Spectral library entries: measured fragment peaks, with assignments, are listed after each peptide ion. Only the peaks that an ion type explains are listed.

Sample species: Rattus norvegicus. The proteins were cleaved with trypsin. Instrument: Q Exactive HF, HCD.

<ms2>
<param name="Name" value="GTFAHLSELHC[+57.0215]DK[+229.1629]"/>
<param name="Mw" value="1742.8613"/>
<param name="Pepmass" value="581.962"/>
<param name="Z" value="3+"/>
<peak_mz>788.392 684.351 651.335 615.821 559.279 491.304 451.246 394.699 376.276 288.135 251.150 230.171 223.155 209.103 120.081 110.072</peak_mz>
<intensity>0.197 0.140 0.688 0.204 0.163 0.230 0.093 0.265 0.301 0.226 0.197 0.231 0.117 0.129 0.514 1.000</intensity>
<ann>"y4" "y9++" "y3" "y8++" "y7++" "y2" "y5++" "y4++" "y1" "b3-H2O" "HL internal" "whole tag" "HL-CO internal" "AH internal" "immonium F" "immonium H"</ann>
</ms2>
Certainty: very high, 99%

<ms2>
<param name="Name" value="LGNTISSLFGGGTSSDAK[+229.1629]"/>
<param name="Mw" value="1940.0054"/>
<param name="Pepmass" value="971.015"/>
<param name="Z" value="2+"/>
<peak_mz>1442.737 1355.703 1268.668 1155.587 1008.518 951.496 894.475 837.457 769.415 768.426 736.405 656.327 655.344 649.373 562.342 481.278 447.314 386.204 376.276 368.193 285.156 273.120 255.109 230.171</peak_mz>
<intensity>0.481 0.240 0.199 0.886 1.000 0.327 0.195 0.106 0.099 0.088 0.192 0.079 0.081 0.138 0.100 0.156 0.503 0.253 0.312 0.272 0.105 0.078 0.074 0.221</intensity>
<ann>"y13" "y12" "y11" "y10" "y9" "y8" "y7" "y6" "b8-NH3" "b8-H2O" "y5" "b7-NH3" "b7-H2O" "y4" "y3" "b5-H2O" "y2" "b4" "y1" "b4-H2O" "b3" "GNT internal" "GNT-H2O internal" "whole tag"</ann>
</ms2>
Certainty: very high, 99%